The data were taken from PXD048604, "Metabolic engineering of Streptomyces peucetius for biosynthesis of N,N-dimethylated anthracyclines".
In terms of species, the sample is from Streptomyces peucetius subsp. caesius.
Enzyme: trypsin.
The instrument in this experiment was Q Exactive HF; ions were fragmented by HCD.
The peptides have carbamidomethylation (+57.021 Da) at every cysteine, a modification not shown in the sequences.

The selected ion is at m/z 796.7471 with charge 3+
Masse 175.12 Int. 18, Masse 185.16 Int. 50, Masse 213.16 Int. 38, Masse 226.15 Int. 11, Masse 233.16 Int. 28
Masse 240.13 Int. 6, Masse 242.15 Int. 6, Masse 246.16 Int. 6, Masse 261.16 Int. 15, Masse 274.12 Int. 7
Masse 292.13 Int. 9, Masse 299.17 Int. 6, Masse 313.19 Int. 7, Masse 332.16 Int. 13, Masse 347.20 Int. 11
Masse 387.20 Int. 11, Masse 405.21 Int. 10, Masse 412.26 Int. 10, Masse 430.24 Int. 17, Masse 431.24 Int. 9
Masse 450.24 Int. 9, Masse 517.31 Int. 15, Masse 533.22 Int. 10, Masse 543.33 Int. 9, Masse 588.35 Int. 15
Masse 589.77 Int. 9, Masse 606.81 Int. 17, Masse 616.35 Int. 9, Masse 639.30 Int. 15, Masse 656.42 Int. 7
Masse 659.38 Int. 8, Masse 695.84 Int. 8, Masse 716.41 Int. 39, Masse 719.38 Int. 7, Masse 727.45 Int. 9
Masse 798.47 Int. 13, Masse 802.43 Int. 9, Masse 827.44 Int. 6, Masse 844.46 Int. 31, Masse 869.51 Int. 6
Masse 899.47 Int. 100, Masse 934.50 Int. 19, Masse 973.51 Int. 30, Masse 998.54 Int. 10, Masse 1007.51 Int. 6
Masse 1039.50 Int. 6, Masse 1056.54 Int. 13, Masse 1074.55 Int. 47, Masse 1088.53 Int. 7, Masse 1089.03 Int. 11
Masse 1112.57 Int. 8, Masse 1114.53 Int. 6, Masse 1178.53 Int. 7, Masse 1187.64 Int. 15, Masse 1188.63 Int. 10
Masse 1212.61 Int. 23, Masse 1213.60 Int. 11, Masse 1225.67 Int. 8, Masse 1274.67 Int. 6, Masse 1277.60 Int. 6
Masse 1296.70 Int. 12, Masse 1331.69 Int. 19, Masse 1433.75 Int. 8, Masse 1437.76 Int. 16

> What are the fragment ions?
y1 175.12, a2 185.16, b2 213.16, y2 246.16, internal ANL 299.17, y7(2+) 450.24, y5 616.35, b11(2+) 639.30, b12(2+) 695.84, y6 802.43, y7 899.47, y8 998.54, y18-CH4SO(2+) 1056.54, y18(2+) 1088.53, y18(2+) 13C 1089.03, b11-CH4SO 1213.60, y10 1225.67, b11 1277.60, y11 1296.70

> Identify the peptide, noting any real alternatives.
IVVTEM[Oxidation]EHHANLVPWQELAR [confident, 99%]
Probably co-isolated: LFGSLTEQGAAGLTAR (2+, m/z 796.43): b2 261.16, y3 347.20, b4 405.21, y5 517.31, y6 588.35, y7 659.38, y8 716.41, y9 844.46, y10 973.51, y11 1074.55, y12 1187.64, y13 1274.67, y14 1331.69